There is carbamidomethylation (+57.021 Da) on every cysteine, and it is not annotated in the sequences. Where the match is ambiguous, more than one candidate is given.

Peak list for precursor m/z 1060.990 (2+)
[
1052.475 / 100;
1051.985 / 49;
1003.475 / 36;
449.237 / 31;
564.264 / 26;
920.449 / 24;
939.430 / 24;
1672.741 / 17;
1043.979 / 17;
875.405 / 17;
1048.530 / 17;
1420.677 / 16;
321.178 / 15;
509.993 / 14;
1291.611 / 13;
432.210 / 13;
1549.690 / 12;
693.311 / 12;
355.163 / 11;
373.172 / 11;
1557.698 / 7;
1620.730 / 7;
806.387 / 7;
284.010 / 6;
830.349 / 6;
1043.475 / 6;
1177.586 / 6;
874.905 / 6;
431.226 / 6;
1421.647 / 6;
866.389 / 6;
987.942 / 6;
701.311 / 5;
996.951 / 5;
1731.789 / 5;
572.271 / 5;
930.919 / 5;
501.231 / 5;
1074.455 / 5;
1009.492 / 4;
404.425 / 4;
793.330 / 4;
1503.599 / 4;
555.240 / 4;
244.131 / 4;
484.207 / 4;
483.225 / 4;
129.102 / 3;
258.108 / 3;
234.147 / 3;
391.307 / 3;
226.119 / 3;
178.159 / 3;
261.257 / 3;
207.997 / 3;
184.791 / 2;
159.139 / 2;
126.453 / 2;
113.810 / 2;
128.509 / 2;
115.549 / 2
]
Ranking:
1. DKQ(deam)QAEENEKNLEDQSSK [0.99]
Calculated monoisotopic mass: 2119.9506 Da | Explained intensity: 82% | Bonds covered: 17 of 17 | Source protein: Raftlin (RFTN1, Q14699) | Organism: Homo sapiens | Measured neutral mass: 2119.965 Da | Order taken from the database: none
Peak labels:
m/z 234.147: y2
m/z 321.178: y3
m/z 449.237: y4
m/z 564.264: y5
m/z 693.311: y6
m/z 806.387: y7
m/z 920.449: y8
m/z 1048.530: y9
m/z 1177.586: y10
m/z 1291.611: y11
m/z 1420.677: y12
m/z 1549.690: y13
m/z 1620.730: y14
m/z 874.905: y15²⁺
m/z 939.430: y16²⁺
m/z 1003.475: y17²⁺
m/z 244.131: b2
m/z 373.172: b3
m/z 501.231: b4
m/z 572.271: b5
m/z 701.311: b6
m/z 830.349: b7
m/z 1557.698: b13
m/z 1672.741: b14
m/z 987.942: b17²⁺
m/z 129.102: y1-H2O
m/z 431.226: y4-H2O
m/z 432.210: y4-NH3
m/z 1731.789: y15-NH3
m/z 866.389: y15-NH3²⁺
m/z 930.919: y16-NH3²⁺
m/z 226.119: b2-H2O
m/z 355.163: b3-H2O
m/z 483.225: b4-H2O
m/z 484.207: b4-NH3
m/z 555.240: b5-NH3
m/z 1051.985: precursor-H2O²⁺
m/z 1052.475: precursor-NH3²⁺
m/z 258.108: Q(deam)Q internal

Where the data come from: The biological source of the sample is Homo sapiens. Digestion was done with trypsin. Fragmentation: HCD.